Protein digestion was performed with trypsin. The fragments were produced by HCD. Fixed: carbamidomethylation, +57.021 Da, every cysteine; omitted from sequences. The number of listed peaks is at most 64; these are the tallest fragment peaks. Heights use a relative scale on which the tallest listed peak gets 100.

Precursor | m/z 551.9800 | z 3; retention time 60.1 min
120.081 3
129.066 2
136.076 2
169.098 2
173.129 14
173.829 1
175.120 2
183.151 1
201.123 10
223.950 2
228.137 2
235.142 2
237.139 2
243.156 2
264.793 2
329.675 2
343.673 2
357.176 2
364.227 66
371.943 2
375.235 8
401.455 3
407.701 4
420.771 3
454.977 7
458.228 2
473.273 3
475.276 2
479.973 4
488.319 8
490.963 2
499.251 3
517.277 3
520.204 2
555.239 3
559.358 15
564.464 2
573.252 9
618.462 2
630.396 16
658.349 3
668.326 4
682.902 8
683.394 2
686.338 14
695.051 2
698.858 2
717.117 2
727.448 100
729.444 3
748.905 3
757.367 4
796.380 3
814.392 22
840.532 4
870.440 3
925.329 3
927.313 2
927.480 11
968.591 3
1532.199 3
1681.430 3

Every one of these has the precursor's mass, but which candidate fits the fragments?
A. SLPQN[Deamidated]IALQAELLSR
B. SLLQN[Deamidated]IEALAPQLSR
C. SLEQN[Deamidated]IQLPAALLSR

Which one? C, SLEQN[Deamidated]IQLPAALLSR.

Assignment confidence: 0.90
Alternative assignments: SLEQ[Deamidated]NIQLPAALLSR (0.05)
Peak assignments for the leading candidate:
727.448	y7
364.227	y7 2+
814.392	b7
630.396	y6
559.358	y5
686.338	b6
173.129	a2
927.480	b8
201.123	b2
573.252	b5
375.235	y3
488.319	y4
840.532	y8
668.326	b6-H2O
968.591	y9
796.380	b7-H2O
420.771	y8 2+
555.239	b5-H2O
458.228	b4
357.176	internal-QN[Deamidated]I
175.120	y1
169.098	internal-PA